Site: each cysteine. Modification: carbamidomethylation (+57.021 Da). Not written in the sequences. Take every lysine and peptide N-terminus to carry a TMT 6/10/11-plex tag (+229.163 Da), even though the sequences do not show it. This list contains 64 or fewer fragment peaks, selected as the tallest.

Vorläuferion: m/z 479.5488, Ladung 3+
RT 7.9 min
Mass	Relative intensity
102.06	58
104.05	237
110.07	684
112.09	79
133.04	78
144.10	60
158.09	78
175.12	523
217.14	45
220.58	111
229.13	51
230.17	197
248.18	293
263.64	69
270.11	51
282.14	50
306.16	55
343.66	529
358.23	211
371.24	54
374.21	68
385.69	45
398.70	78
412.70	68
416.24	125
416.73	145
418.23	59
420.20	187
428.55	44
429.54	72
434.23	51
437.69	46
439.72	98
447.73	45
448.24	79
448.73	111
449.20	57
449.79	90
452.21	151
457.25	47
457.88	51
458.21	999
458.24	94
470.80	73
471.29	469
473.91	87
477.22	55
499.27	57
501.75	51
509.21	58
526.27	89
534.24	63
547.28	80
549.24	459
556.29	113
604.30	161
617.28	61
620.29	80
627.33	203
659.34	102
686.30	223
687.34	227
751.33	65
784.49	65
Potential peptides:
1. GMEGM[+15.9949]HENMR - 85%
2. GM[+15.9949]EGMHENMR - 15%
Localization is not certain.
Modified residues: oxidation on M5; Formula: C53[13C]4H94N17[15N]O19S3; Theoretical neutral mass: 1435.6209 Da; Precursor mass error: +2.5 ppm; Share of listed intensity explained: 54%; Residues whose order the peaks leave open: G1-M2
Peak labels for the first candidate: 102.06: imm. E | 104.05: imm. M | 110.07: imm. H | 112.09: imm. R-NH3 | 158.09: y1-NH3 | 175.12: y1 | 230.17: tag ion | 306.16: y2 | 343.66: y5^2 | 418.23: b2 | 420.20: y3 | 458.21: p-CH4SO^3 | 509.21: b7^2 | 547.28: b3 | 549.24: y4 | 604.30: b4 | 686.30: y5 | 687.34: b5-CH4SO | 751.33: b5

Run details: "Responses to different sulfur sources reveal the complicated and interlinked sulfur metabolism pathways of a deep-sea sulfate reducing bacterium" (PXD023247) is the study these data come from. Derived from Oceanidesulfovibrio marinus. Sample conditions: run type: fraction series; strain: CS1; material: cells. Peptides were produced with trypsin as the protease. Note that the data were acquired on Q Exactive Plus with HCD fragmentation.